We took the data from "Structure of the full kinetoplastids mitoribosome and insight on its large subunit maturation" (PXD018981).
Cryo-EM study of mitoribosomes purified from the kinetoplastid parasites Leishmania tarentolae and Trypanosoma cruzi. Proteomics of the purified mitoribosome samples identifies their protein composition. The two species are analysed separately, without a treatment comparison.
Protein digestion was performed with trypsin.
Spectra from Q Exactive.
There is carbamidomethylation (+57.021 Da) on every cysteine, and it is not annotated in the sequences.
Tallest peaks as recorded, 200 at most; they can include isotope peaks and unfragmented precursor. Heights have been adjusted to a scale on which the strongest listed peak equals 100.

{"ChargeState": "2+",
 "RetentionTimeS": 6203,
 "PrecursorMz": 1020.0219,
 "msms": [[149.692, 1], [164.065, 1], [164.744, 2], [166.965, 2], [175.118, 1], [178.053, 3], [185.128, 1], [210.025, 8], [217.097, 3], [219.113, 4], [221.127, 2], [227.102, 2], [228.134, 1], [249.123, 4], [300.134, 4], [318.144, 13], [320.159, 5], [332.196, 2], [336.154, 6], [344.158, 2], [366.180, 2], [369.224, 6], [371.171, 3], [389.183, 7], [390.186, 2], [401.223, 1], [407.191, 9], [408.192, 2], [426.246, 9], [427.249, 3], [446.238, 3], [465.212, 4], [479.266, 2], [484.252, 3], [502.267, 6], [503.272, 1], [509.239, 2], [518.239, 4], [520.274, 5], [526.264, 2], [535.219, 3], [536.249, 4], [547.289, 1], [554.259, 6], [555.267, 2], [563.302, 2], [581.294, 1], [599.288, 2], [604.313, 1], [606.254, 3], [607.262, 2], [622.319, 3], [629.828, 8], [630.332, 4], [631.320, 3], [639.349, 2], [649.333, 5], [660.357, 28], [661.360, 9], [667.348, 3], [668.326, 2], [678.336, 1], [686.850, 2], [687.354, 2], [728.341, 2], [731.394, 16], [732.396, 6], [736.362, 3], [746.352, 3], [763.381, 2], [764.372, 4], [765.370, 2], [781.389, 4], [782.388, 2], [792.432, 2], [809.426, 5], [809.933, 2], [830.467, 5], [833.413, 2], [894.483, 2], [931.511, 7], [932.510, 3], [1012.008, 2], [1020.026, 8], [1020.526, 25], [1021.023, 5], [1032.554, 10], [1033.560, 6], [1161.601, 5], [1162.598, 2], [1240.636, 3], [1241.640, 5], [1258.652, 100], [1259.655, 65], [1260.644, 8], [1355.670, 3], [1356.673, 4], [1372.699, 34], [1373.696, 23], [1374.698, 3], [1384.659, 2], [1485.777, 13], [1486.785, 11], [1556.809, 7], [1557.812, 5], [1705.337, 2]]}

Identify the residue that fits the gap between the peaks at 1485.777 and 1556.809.
With a residue mass of 71.037, alanine (A) matches the gap of 71.032.

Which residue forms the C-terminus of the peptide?
R, arginine.

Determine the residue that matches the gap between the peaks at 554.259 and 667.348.
The distance between the peaks is 113.089, which fits the residue mass of leucine or isoleucine (L/I), 113.084.

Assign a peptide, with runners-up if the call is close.
FSTFALNPETTVAPHGPPR - confident, 99%

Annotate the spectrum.
y_1	175.12
y_3	369.22
y_4	426.25
y_5	563.30
y_6	660.36
y_7	731.39
y_8	830.47
y_9	931.51
y_10	1032.55
y_11	1161.60
y_11 2+	581.29
y_12	1258.65
y_12 2+	629.83
y_13	1372.70
y_13 2+	686.85
y_14	1485.78
y_15	1556.81
b_3	336.15
b_5	554.26
b_6	667.35
b_7	781.39
y_12-H2O	1240.64
y_12-NH3	1241.64
y_13-NH3	1355.67
y_13-NH3 2+	678.34
b_2-H2O	217.10
b_3-H2O	318.14
b_4-H2O	465.21
b_5-H2O	536.25
b_6-H2O	649.33
b_7-H2O	763.38
b_7-NH3	764.37
a_5	526.26
a_6	639.35
precursor 2+	1020.03
internal AL	185.13
internal FA	219.11
internal TF-CO	221.13
internal PE	227.10
internal LN	228.13
internal TF	249.12
internal TFA	320.16
internal FAL	332.20
internal STFA	407.19
internal FALN	446.24
internal STFA isotope	408.19
y_4 isotope	427.25
b_5 isotope	555.27
y_12 2+ isotope	630.33
y_6 isotope	661.36
y_13 2+ isotope	687.35
y_7 isotope	732.40
b_7-NH3 isotope	765.37
b_7 isotope	782.39
y_9 isotope	932.51
y_10 isotope	1033.56
y_11 isotope	1162.60
y_12 isotope	1259.66
y_13-NH3 isotope	1356.67
y_13 isotope	1373.70
y_13 2nd isotope	1374.70
y_14 isotope	1486.79
y_15 isotope	1557.81

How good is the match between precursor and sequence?
The calculated value is m/z 1020.0209, and the resulting error is +1.0 ppm.

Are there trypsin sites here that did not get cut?
Zero missed sites.

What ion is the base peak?
m/z: 1258.652 | Ion: y_12 | Description: the last 12 residues (PETTVAPHGPPR), charge 1+